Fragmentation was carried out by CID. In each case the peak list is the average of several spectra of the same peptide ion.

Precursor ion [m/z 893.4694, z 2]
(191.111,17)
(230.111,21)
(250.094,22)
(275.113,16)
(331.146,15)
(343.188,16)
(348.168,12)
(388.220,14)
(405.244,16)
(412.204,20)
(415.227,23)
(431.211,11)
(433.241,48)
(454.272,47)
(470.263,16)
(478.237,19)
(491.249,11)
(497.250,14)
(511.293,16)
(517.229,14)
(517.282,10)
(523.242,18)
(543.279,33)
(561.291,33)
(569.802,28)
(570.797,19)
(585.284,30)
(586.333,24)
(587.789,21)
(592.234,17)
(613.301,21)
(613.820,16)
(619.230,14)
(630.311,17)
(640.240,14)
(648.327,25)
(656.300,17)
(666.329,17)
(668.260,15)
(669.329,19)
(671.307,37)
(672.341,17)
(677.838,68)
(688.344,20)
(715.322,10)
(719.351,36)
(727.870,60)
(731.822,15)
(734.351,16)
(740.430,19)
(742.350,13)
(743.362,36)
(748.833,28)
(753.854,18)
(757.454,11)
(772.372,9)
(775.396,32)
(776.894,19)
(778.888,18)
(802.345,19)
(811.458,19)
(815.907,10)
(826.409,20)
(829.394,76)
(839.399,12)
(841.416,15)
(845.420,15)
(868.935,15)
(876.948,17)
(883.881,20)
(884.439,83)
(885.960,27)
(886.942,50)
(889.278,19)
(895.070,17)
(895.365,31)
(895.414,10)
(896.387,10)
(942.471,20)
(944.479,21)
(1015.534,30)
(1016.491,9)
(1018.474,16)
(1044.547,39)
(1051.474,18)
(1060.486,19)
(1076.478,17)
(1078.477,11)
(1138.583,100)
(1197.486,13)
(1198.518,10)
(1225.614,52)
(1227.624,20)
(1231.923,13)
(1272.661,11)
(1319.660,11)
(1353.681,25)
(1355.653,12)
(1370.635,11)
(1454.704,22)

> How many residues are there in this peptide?
Its length is 17 residues.

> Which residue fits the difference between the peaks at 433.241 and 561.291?
With a residue mass of 128.059, glutamine (Q) matches the gap of 128.050.

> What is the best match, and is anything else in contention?
AFLTQSPVISAC[+57.0215]GHGIK 99%

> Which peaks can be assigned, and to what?
191.11: a2, 343.19: int. LTQ, 405.24: a4, 415.23: b4-18, 433.24: b4, 454.27: y4, 511.29: y5, 543.28: b5-18, 561.29: b5, 569.80: y11^2, 613.30: y12^2, 630.31: b6-18, 648.33: b6, 671.31: y6, 719.35: y14-17^2, 727.87: y14^2, 742.35: y7, 775.40: y15-18^2, 826.41: b8-18, 829.39: y8, 884.44: prec-18^2, 942.47: y9, 1044.55: b10, 1138.58: y11, 1225.61: y12, 1353.68: y13, 1454.70: y14